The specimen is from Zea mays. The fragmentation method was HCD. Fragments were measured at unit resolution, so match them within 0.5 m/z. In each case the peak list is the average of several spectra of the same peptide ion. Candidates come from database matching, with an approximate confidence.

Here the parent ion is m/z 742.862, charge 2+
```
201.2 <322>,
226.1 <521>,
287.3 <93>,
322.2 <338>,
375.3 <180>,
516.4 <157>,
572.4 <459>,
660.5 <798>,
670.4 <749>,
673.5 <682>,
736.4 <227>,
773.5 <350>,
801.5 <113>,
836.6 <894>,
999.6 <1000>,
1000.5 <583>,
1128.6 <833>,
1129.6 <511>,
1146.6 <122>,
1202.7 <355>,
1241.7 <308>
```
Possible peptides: {"QDIEYYTHLFR": 0.99}
Mods: none; Formula: C69H97N17O20; Intensity explained: 65%; Bond coverage: 7 of 10; Order not shown by the fragments: Q1-D2, H8-L9, F10-R11
Matched peaks: b2-H2O = 226.1; y2 = 322.2; y4 = 572.4; y5 = 673.5; y6 = 836.6; y7 = 999.6; y7 M+1 = 1000.5; y8 = 1128.6; y8 M+1 = 1129.6; b9-NH3 = 1146.6; y9 = 1241.7